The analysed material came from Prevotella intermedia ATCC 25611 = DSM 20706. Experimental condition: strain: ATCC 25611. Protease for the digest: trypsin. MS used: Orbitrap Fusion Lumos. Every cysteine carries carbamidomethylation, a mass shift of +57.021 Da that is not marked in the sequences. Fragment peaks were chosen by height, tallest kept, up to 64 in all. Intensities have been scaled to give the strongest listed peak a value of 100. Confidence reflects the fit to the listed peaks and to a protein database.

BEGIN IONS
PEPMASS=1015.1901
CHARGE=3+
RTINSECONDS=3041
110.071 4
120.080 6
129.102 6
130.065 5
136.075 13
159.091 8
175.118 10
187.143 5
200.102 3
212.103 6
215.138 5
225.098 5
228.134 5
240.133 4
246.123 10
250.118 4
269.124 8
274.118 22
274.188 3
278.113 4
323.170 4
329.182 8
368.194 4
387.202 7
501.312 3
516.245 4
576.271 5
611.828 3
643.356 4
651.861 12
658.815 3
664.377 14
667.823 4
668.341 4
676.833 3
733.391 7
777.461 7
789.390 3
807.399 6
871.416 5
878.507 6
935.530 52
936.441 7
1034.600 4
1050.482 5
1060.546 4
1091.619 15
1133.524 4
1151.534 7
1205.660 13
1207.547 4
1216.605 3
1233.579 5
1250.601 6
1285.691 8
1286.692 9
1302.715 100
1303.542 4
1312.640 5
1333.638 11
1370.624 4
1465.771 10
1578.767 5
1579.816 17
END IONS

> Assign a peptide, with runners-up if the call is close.
#1 SWLEKYENTVTINYPNGVGTIYQVVR [99%]

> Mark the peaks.
175.118  y1
274.188  y2
501.312  y4
664.377  y5
777.461  y6
878.507  y7
935.530  y8
1034.600  y9
1091.619  y10
1205.660  y11
1302.715  y12
651.861  y12++
1465.771  y13
733.391  y13++
1579.816  y14
274.118  b2
387.202  b3
516.245  b4
807.399  b6
936.441  b7
1050.482  b8
1151.534  b9
576.271  b9++
1250.601  b10
1578.767  b13
871.416  b14++
1285.691  y12-NH3
789.390  b6-H2O
1133.524  b9-H2O
1233.579  b10-NH3
1333.638  b11-H2O
246.123  a2
187.143  internal-TI-CO
212.103  internal-PN
215.138  internal-TI
228.134  internal-IN
250.118  internal-NY-CO
269.124  internal-PNG
278.113  internal-NY
329.182  internal-TIN
368.194  internal-PNGV
136.075  immonium Y
159.091  immonium W
1286.692  y12-NH3 13C

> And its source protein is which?
Uncharacterized protein (CTM46_05055, A0A2D3LJW3), residues 319 to 344 (shared; other genes: 7).